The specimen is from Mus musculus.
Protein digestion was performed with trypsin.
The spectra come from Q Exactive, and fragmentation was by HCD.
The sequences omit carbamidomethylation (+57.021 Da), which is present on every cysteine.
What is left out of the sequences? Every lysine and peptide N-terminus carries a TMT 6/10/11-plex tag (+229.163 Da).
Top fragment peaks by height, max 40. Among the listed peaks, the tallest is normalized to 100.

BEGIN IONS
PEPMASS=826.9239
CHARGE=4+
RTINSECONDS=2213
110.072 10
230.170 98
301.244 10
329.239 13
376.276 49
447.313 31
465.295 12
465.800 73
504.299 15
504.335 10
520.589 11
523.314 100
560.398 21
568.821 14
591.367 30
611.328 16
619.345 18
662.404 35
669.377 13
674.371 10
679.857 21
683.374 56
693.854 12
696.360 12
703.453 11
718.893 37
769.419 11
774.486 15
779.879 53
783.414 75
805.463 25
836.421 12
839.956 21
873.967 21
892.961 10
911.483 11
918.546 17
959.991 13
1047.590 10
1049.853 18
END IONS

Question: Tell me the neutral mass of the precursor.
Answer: 3303.666 Da, from (m/z − 1.00728) × 4.

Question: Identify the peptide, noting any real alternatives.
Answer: VNKECCHGDLLECADDRAE[Methyl]LAK
How sure: 0.90
Other possibilities: nothing close

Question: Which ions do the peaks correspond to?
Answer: y1 = 376.276; y2 = 447.313; y3 = 560.398; y4 = 703.453; y5 = 774.486; y6++ = 465.800; y7++ = 523.314; y10++ = 696.360; y13++ = 873.967; y15++ = 959.991; b1 = 329.239; b4++ = 465.295; b7++ = 693.854; b9++ = 779.879; b10++ = 836.421; b11++ = 892.961; a1 = 301.244; H immonium = 110.072; whole tag = 230.170

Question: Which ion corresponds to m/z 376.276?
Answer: Peak m/z 376.276 -> y1: the last residue (K), charge 1+.